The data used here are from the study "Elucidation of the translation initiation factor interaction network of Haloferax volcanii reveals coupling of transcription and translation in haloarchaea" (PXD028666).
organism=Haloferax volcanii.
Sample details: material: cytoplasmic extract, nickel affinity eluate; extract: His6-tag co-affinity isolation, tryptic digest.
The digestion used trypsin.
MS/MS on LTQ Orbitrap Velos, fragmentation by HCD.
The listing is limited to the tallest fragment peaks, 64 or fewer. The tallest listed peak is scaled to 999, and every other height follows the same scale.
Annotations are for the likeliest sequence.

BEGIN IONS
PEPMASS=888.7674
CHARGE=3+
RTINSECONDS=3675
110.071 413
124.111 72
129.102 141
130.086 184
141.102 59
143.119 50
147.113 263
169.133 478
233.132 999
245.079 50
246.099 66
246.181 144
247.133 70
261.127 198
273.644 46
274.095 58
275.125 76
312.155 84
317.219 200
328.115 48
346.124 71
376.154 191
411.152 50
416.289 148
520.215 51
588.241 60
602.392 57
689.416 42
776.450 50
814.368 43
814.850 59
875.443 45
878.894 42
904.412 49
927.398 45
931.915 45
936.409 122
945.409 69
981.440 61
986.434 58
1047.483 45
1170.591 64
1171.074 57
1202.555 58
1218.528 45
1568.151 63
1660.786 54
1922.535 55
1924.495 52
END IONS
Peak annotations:
| m/z | ion |
|---|---|
| 147.113 | y1 +K |
| 246.181 | y2 +V |
| 317.219 | y3 +A |
| 416.289 | y4 +V |
| 602.392 | y6 +SV |
| 689.416 | y7 +S |
| 776.450 | y8 +S |
| 261.127 | b2 +M(ox)I |
| 376.154 | b3 +D |
| 129.102 | y1-18 |
| 130.086 | y1-17 |
| 312.155 | b3-64 |
| 936.409 | b15-17^2 |
| 233.132 | a2 |
| 245.079 | internal-DE |
| 328.115 | internal-DET-18 |
| 346.124 | internal-DET |
| 110.071 | immonium H |
Top hit: M(ox)IDETIEEIREM(ox)QTHSSSVVAVK [probable, 90%]
Modifications: oxidation on M1 and oxidation on M12 | Elemental formula: C110H186N30O42S2 | Precursor mass error: +0.8 ppm | Explained intensity: 61% | Bond coverage: 9 of 22 | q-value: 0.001 | Order taken from the database: M1-I2, E4-H15, S18-V19